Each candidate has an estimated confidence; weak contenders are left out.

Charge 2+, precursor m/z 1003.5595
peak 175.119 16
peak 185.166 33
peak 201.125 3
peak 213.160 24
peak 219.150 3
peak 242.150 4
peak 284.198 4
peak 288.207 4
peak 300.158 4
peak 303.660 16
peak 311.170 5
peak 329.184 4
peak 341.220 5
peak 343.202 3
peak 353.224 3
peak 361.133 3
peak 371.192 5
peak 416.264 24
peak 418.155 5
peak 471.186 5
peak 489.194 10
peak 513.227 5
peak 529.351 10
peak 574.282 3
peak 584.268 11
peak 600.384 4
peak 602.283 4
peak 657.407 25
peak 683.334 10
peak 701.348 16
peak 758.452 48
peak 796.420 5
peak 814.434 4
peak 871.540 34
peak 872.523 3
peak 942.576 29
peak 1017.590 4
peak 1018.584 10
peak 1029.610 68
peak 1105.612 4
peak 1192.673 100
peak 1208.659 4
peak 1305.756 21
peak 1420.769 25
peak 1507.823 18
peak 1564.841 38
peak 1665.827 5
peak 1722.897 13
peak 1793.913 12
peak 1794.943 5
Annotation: y12+ 1192.673 | y11+ 1029.610 | y8+ 758.452 | y16+ 1564.841 | y9+ 871.540 | a2+ 185.166 | y10+ 942.576 | y7+ 657.407 | y14+ 1420.769 | y4+ 416.264 | b2+ 213.160 | y13+ 1305.756 | y15+ 1507.823 | y1+ 175.119 | b8+ 701.348 | y18+ 1722.897 | y5+ 529.351 | b8-H2O+ 683.334 | b9-H2O+ 796.420 | b4+ 341.220 | b3+ 284.198 | y2+ 288.207 | internal IAG 242.150 | y6+ 600.384 | b9+ 814.434
Possible identities:
  VIAGTGSDIYSAITGAIGALR (confidence 0.99)
Formula: C88H148N24O29
Precursor error: +10.0 ppm
Matched intensity: 81%
Cleavages seen: 18 of 20
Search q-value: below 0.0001
Stretches of unproven order: V1-I2, G18-A19

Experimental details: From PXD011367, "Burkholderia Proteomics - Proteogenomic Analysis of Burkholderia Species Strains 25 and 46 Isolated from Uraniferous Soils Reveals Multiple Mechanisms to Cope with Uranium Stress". Sample organism: Burkholderia sp. H5.7(2011). Sample conditions: strain: SRS-46; genome: SAMN08567954; material: cells; treatment: untreated (no uranium); dose: 0 µM uranium; time: 1 day; medium: 4 M medium with 0.04% yeast extract. Proteolytic enzyme: trypsin. Recorded on Q Exactive.